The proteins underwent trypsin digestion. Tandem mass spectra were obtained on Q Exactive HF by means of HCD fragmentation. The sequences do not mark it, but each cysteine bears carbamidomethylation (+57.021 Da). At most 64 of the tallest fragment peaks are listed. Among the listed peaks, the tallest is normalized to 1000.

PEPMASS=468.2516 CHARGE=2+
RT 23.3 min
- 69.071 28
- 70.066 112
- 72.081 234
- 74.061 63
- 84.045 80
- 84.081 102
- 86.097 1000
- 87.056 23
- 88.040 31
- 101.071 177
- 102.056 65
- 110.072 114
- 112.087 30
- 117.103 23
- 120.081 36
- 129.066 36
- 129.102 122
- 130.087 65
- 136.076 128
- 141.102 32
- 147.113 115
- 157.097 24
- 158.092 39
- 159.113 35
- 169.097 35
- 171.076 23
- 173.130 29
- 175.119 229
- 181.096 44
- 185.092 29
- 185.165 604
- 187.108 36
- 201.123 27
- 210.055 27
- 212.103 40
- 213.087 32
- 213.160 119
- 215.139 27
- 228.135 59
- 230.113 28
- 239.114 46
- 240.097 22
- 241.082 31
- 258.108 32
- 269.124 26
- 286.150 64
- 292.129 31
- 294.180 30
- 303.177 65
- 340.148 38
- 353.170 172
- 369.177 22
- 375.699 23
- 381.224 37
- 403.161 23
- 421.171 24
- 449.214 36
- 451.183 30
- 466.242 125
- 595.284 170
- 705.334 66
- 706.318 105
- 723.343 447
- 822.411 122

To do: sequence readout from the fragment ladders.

Precursor m/z 468.2516 at 2+ works out to 934.489 Da neutral mass.

y series from the C-terminal end, starting value H2O + H+ (19.018):
y1 175.119: +156.101 = R
y2 303.177: +128.058 = Q
y3 466.242: +163.065 = Y
y4 595.284: +129.042 = E
y5 723.343: +128.059 = Q
y6 822.411: +99.068 = V
MH+ - last y ion: 113.08 = L/I

The spectrum matches IVQEYQR, whose calculated mass is 934.487 Da. The steps do not tell L from I, so the letters chosen there are not shown by the ladders.

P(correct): 0.99
Peaks accounted for: imm L/I (86.097); a2 (185.165); y5 (723.343); imm V (72.081); y1 (175.119); imm Q (101.071); y5-H2O^2+ (353.170); y4 (595.284); imm Y (136.076); y3 (466.242); y6 (822.411); b2 (213.160); y5-NH3 (706.318); imm E-H2O (84.045); y5-H2O (705.334); imm E (102.056); y2 (303.177); y2-NH3 (286.150); int. VQ (228.135); y1-NH3 (158.092); y3-NH3 (449.214); int. QE (258.108); int. YQ (292.129); imm R-NH3 (112.087); int. QE-CO (230.113); int. QEY (421.171); int. QEY-H2O (403.161); int. QE-H2O (240.097)